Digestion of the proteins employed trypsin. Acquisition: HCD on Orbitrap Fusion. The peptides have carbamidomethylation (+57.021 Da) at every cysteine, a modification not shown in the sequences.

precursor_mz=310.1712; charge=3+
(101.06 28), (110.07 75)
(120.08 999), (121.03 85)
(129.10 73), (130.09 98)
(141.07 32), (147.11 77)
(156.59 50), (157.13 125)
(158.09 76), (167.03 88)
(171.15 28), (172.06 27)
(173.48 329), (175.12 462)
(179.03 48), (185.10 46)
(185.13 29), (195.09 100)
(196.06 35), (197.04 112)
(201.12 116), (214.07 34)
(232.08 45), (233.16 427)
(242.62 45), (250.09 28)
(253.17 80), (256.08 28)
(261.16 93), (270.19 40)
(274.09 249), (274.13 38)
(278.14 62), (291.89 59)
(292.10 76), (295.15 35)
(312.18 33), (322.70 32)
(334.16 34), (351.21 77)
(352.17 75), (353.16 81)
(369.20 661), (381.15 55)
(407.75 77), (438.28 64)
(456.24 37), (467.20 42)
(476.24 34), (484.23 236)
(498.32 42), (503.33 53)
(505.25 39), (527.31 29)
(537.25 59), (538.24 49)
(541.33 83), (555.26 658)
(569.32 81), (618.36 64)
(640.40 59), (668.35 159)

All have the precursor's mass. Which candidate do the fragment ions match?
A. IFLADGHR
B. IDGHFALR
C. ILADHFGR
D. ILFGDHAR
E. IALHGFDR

A

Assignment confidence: 99%
Fragment annotation: {"110.07": "immonium H", "120.08": "immonium F", "156.59": "y2++", "157.13": "internal-LA-CO", "158.09": "y1-NH3+", "175.12": "y1+", "185.10": "y3++", "185.13": "internal-LA", "195.09": "internal-GH", "233.16": "a2+", "242.62": "y4++", "261.16": "b2+", "278.14": "y5++", "295.15": "y2-NH3+", "312.18": "y2+", "352.17": "y3-NH3+", "369.20": "y3+", "381.15": "internal-ADGH", "467.20": "y4-NH3+", "484.23": "y4+", "537.25": "y5-H2O+", "538.24": "y5-NH3+", "555.26": "y5+", "668.35": "y6+"}